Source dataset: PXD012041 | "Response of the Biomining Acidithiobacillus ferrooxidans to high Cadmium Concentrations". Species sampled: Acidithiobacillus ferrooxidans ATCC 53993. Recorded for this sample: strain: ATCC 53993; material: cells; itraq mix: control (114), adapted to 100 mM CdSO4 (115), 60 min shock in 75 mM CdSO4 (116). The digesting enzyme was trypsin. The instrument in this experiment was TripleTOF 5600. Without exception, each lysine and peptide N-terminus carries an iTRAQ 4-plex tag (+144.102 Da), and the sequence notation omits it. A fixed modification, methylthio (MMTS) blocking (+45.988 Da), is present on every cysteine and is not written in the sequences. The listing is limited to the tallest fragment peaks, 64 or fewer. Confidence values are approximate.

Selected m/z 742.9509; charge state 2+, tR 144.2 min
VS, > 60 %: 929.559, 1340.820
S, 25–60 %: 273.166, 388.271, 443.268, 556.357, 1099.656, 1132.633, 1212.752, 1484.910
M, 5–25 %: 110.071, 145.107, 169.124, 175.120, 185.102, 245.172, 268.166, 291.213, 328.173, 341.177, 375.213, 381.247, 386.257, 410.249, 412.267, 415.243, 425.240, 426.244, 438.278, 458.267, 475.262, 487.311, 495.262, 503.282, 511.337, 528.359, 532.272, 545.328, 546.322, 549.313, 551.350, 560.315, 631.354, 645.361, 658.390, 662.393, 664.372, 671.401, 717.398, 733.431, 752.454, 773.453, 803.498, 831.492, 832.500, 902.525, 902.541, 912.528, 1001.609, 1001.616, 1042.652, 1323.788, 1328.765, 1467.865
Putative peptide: QLGLPVAIGFGIR
ID confidence: 0.99
Mods: only the fixed ones
Chemical formula: C67[13C]3H117N18[15N]O16
Calculated monoisotopic mass: 1483.8997 Da
Matched intensity: 52%
Protein match: Tryptophan synthase alpha chain (trpA, B5EK17)
Residues: 203-215
Taxon: Acidithiobacillus ferrooxidans
Order taken from the database: G9-I12
Identified fragments:
y1	175.120
y5	549.313
y6	662.393
y7	733.431
y8	832.500
y9	929.559
y10	1042.652
y11	1099.656
y12	1212.752
b1	273.166
b2	386.257
b3	443.268
b4	556.357
y4-NH3	475.262
y6-NH3	645.361
y9-NH3	912.528
b3-NH3	426.244
a1	245.172
a4	528.359
parent	1484.910
int(GLP)	268.166
int(LGLP)	381.247
whole tag	145.107